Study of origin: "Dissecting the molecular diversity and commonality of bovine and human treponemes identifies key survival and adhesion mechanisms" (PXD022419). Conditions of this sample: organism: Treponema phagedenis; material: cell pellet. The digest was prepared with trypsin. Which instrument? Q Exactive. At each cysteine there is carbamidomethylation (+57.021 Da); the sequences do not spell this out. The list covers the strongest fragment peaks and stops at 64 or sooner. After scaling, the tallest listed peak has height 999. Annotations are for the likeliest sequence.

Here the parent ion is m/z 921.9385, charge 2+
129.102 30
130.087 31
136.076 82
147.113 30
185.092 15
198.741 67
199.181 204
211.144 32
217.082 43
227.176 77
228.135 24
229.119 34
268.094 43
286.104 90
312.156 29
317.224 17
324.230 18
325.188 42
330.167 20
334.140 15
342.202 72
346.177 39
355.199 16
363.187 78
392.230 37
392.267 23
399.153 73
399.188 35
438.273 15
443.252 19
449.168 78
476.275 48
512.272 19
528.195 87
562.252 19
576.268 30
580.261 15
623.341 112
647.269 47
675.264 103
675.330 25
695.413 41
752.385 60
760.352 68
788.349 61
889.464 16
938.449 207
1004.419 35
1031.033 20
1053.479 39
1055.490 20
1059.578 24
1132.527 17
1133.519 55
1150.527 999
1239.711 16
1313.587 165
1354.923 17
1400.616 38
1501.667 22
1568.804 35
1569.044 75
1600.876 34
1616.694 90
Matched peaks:
147.113 y1 +K
363.187 y3 +SE
476.275 y4 +L
623.341 y5 +F
752.385 y6 +E
938.449 y8 +GE
1053.479 y9 +D
1150.527 y10 +P
1313.587 y11 +Y
1400.616 y12 +S
1501.667 y13 +T
1616.694 y14 +D
227.176 b2 +LI
342.202 b3 +D
443.252 b4 +T
129.102 y1-H2O
130.087 y1-NH3
1132.527 y10-H2O
1133.519 y10-NH3
512.272 b5-H2O
675.330 b6-H2O
199.181 a2
217.082 DT internal
229.119 ID internal
312.156 IDT-H2O internal
330.167 IDT internal
399.153 PDGE internal
528.195 PDGEE internal
675.264 PDGEEF internal
136.076 immonium Y
Possible identities:
1) LIDTSYPDGEEFLSEK	confident
Modifications: none | Elemental formula: C82H123N17O31 | Mass error: +2.9 ppm | Intensity explained: 71% | Bond coverage: 12 of 15 | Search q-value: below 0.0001 | Precursor neutral mass: 1841.862 Da